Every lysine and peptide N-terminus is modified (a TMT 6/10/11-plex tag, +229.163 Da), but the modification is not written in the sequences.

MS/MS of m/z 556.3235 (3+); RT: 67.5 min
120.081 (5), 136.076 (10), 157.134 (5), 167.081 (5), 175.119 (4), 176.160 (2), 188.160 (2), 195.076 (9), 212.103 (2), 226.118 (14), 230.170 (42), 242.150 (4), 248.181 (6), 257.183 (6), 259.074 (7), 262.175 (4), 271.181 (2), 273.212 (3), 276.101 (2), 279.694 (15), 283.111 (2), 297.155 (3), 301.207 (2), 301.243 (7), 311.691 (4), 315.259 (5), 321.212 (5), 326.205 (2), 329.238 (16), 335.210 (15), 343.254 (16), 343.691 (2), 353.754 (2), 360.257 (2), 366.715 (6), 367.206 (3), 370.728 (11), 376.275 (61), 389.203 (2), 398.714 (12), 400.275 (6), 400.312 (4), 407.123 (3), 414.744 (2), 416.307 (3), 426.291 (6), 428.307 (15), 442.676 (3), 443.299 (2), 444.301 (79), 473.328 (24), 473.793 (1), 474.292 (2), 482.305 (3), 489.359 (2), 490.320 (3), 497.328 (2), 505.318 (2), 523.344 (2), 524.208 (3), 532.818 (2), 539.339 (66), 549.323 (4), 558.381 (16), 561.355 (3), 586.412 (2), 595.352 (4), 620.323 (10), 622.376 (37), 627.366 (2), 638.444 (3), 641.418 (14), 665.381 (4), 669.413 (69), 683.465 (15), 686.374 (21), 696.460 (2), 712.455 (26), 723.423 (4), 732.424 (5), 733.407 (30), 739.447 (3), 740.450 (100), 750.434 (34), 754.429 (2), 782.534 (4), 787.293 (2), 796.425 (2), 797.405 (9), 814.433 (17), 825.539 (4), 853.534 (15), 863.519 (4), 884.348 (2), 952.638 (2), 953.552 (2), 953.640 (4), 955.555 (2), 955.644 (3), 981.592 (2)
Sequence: LTPQAIQM(+15.99)YK - 0.99
Mods: oxidation on M8 | Chemical formula: C70[13C]8H129N15[15N]2O20S | Calculated mass: 1665.9530 Da | Share of listed intensity explained: 65% | Source protein: Eukaryotic translation initiation factor 3 subunit H (eIF3h, Q9U9Q4) | Protein positions: 150-159 | Precursor neutral mass: 1665.949 Da | Order not shown by the fragments: P3-Q4
Ion assignments: 376.275 y1, 539.339 y2, 686.374 y3, 343.691 y3 2+, 814.433 y4, 343.254 b1, 444.301 b2, 669.413 b4, 740.450 b5, 853.534 b6, 981.592 b7, 622.376 y3-CH4SO, 311.691 y3-CH4SO 2+, 750.434 y4-CH4SO, 796.425 y4-H2O, 797.405 y4-NH3, 863.519 y5-CH4SO, 426.291 b2-H2O, 523.344 b3-H2O, 723.423 b5-NH3, 315.259 a1, 416.307 a2, 641.418 a4, 712.455 a5, 825.539 a6, 226.118 internal-PQ, 242.150 internal-IQ, 276.101 internal-QM(+15.99), 297.155 internal-PQA, 136.076 Y immonium, 230.170 intact tag

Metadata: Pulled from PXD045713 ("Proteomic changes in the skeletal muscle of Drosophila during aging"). The sample was prepared from Drosophila melanogaster. Conditions of this sample: run type: fraction series; strain: w1118; material: thorax (skeletal muscle), male; mixed conditions: age 1 week and 8 weeks; fraction: 11. For digestion, trypsin was used. The peptide ions were fragmented by HCD; the mass spectrometer was Orbitrap Fusion.